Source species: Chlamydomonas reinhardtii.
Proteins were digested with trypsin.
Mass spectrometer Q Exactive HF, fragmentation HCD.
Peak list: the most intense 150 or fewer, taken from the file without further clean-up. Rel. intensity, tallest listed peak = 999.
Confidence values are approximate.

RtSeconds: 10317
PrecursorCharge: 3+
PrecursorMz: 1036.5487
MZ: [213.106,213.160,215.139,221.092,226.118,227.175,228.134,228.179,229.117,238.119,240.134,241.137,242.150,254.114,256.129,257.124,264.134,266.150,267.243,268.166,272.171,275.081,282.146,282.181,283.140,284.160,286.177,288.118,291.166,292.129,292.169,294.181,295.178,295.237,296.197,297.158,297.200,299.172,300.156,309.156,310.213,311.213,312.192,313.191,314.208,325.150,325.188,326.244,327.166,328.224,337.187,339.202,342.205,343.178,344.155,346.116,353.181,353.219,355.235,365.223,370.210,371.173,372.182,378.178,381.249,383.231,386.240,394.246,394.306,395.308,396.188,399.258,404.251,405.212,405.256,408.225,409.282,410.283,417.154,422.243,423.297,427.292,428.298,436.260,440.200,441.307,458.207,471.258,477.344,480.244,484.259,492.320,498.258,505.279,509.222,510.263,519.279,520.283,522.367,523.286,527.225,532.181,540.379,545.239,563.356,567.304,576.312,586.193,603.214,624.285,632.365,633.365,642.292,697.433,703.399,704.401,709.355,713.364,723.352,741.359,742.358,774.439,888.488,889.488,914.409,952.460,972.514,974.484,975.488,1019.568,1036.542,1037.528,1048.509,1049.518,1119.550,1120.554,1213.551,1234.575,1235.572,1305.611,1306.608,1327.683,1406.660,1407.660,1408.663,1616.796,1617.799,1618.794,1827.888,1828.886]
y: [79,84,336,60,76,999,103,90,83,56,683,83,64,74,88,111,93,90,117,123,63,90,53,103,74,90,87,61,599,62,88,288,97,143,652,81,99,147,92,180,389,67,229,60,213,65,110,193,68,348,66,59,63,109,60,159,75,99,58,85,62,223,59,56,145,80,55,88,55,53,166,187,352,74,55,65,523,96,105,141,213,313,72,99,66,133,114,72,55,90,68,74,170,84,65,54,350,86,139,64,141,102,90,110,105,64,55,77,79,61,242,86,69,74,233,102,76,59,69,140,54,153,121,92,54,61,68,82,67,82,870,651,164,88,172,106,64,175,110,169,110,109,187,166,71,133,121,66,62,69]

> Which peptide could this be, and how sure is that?
LLVTLPAAMSSPVPNPLTADAC[Carbamidomethyl]NAALDLSGK (confident)

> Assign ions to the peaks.
227.175 b2, 228.179 b2 13C, 240.134 internal PAA, 241.137 internal PAA 13C, 257.124 internal NAA, 266.150 internal SPV-H2O, 268.166 internal LTA-H2O, 282.181 internal LPA, 284.160 internal SPV, 286.177 internal LTA, 288.118 internal TAD, 291.166 y3, 292.169 y3 13C, 294.181 internal PVP, 296.197 internal LVT-H2O, 297.200 internal LVT-H2O 13C, 300.156 internal ALD, 309.156 internal PNP, 312.192 internal TLP, 314.208 internal LVT, 325.188 internal NPL, 326.244 b3, 342.205 internal LDL, 346.116 internal AC[Carbamidomethyl]N, 353.219 internal LPAA, 370.210 internal NAAL, 371.173 internal PAAM, 383.231 internal TLPA, 386.240 y4-H2O, 404.251 y4, 405.256 y4 13C, 408.225 internal PVPN, 409.282 b4-H2O, 410.283 b4-H2O 13C, 417.154 internal AC[Carbamidomethyl]NA, 422.243 internal PNPL, 427.292 b4, 428.298 b4 13C, 458.207 internal PAAMS, 498.258 internal PLTAD, 505.279 internal PVPNP, 519.279 y5, 520.283 y5 13C, 522.367 b5-H2O, 523.286 internal PNPLT, 540.379 b5, 545.239 internal PAAMSS, 632.365 y6, 633.365 y6 13C, 703.399 y7, 704.401 y7 13C, 774.439 y8, 888.488 y9, 889.488 y9 13C, 1036.542 prec³⁺, 1048.509 y10, 1049.518 y10 13C, 1119.550 y11, 1120.554 y11 13C, 1234.575 y12, 1235.572 y12 13C, 1305.611 y13, 1306.608 y13 13C, 1406.660 y14, 1407.660 y14 13C, 1408.663 y14 13C2, 1616.796 y16, 1617.799 y16 13C, 1618.794 y16 13C2, 1827.888 y18, 1828.886 y18 13C

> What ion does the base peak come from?
That's b2 at m/z 227.175, in other words the first 2 residues (LL), charge 1+.

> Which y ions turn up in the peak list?
y3, y4, y5, y6, y7, y8, y9, y10, y11, y12, y13, y14, y16 and y18.

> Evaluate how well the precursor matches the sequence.
Since the calculated m/z is 1036.5420, the error works out to +6.4 ppm.